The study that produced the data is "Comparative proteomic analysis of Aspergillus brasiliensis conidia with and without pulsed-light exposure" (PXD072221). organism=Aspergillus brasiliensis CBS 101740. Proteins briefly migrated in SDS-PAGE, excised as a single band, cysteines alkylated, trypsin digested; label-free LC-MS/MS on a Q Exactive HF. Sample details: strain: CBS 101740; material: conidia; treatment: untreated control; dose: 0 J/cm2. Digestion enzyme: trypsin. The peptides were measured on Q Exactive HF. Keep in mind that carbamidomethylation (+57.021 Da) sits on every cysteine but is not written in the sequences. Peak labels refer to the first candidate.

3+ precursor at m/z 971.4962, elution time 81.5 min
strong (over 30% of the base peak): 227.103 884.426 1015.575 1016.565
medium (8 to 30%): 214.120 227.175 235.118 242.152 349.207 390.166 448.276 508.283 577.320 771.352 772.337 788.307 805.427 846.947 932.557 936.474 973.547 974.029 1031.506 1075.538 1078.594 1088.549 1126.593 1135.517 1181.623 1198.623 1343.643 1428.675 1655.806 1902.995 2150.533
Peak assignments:
349.207  y3
448.276  y4
577.320  y5
805.427  y7
508.283  y9++
1655.806  y15
1075.538  y19++
1343.643  y23++
227.175  b2
1126.593  y10-NH3
390.166  int. PEY
Top candidate: LLPEYFPHIFGPNEDQPLDIEVTTK
Estimated confidence: 0.90
Other candidates: nothing close
Chemical formula: C136H202N30O41
Intensity explained: 28%
Backbone bonds with an ion: 8 of 24
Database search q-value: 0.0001
Organism: Aspergillus brasiliensis
Neutral mass: 2911.467 Da